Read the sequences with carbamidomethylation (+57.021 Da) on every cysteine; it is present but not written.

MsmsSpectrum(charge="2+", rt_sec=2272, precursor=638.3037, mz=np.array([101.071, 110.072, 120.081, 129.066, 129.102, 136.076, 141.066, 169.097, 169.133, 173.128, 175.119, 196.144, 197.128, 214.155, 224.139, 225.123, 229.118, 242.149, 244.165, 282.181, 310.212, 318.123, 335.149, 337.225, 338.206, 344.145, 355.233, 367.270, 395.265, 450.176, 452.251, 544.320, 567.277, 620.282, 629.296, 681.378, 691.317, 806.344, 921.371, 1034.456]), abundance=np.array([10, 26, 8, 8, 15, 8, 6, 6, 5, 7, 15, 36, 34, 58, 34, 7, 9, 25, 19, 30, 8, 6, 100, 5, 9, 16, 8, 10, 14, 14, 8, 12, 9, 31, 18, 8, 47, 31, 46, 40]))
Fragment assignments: 335.149 = y2 | 214.155 = a2 | 691.317 = y6 | 921.371 = y8 | 1034.456 = y9 | 224.139 = b2-H2O | 620.282 = y5 | 806.344 = y7 | 242.149 = b2 | 629.296 = parent-H2O++ | 344.145 = internal IDD | 175.119 = y1 | 450.176 = y3 | 101.071 = a1 | 567.277 = b5-H2O | 338.206 = b3-NH3 | 229.118 = internal ID | 129.066 = internal AG | 452.251 = b4-H2O | 355.233 = b3 | 225.123 = b2-NH3 | 318.123 = y2-NH3 | 337.225 = b3-H2O
Sequences that fit:
* QLIDDAGIDCR (99%)
Modified residues: only the fixed ones; Elemental formula: C51H86N16O20S; Calculated mass: 1274.5925 Da; Mass error: +0.3 ppm; Explained intensity: 69%; Cleavages seen: 8 of 10; Protein: Ribulose-phosphate 3-epimerase (Rpe, B7FRG3); Protein positions: 198-208; Organism: Phaeodactylum tricornutum; Measured neutral mass: 1274.593 Da

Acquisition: The sample derives from Phaeodactylum tricornutum. Conditions of this sample: material: cells. Proteins were subjected to digestion with trypsin. Data acquired on Q Exactive Plus.